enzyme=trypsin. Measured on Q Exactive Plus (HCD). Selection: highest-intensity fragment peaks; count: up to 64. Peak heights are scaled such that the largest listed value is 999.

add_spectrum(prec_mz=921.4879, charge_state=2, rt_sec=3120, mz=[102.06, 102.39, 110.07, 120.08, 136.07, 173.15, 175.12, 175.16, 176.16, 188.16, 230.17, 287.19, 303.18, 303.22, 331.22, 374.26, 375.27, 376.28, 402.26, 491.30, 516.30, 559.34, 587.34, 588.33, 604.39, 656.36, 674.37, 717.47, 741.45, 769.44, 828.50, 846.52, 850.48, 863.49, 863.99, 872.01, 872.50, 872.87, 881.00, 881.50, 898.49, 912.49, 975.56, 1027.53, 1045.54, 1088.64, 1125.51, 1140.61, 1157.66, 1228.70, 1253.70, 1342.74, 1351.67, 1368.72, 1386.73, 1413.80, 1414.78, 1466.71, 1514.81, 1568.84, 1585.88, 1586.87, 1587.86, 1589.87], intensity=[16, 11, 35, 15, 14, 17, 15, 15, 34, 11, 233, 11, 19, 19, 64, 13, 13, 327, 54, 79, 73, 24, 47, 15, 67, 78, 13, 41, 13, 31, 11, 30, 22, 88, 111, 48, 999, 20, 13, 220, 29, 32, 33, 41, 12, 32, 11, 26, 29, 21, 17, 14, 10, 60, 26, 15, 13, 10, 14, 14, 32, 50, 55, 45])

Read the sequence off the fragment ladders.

Neutral mass 1840.961 Da (precursor m/z 921.4879, 2+).

Series: y; read from: C-terminus; start: water plus a proton (19.018):
y1 376.28: +357.26 = K(+229.16)
y2 491.30: +115.02 = D
y3 604.39: +113.09 = L/I
y4 717.47: +113.08 = L/I
y5 846.52: +129.05 = E
y6 975.56: +129.04 = E
y7 1088.64: +113.08 = L/I
From: last y ion; to: whole peptide (MH+); difference: 753.33 = a gap, not read here

b series | from N-terminus | start H+ (1.007):
b1 331.22: +330.21 = T with the terminal +229.16
b2 402.26: +71.04 = A
b3 516.30: +114.04 = N
b4 587.34: +71.04 = A
b? 1125.51: +538.17 = a gap, not read here
b? 1351.67: +226.16 = a gap consistent with L/I + L/I
b? 1466.71: +115.04 = D
Remainder from the last b ion to MH+ minus water: 357.25 = K(+229.16)

Across the two ladders, b 587.34 to the complement of y 1088.64: 167.00 = S(+79.97)

The peptide comes out as (+229.16)-TANAS(+79.97)LEEIIDK(+229.16), calculated mass 1840.959 Da. These steps cannot tell L from I.

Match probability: 99%
Peak assignments:
  102.06 imm E
  230.17 cleaved tag
  303.22 a1
  331.22 b1
  374.26 a2
  376.28 y1
  402.26 b2
  491.30 y2
  516.30 b3
  559.34 a4
  587.34 b4
  604.39 y3
  656.36 b5-H3PO4
  717.47 y4
  769.44 b6-H3PO4
  828.50 y5-H2O
  846.52 y5
  872.50 parent-H3PO4^2
  898.49 b7-H3PO4
  912.49 parent-H2O^2
  975.56 y6
  1027.53 b8-H3PO4
  1088.64 y7
  1125.51 b8
  1140.61 b9-H3PO4
  1157.66 y8-H3PO4
  1228.70 y9-H3PO4
  1253.70 b10-H3PO4
  1342.74 y10-H3PO4
  1351.67 b10
  1368.72 b11-H3PO4
  1466.71 b11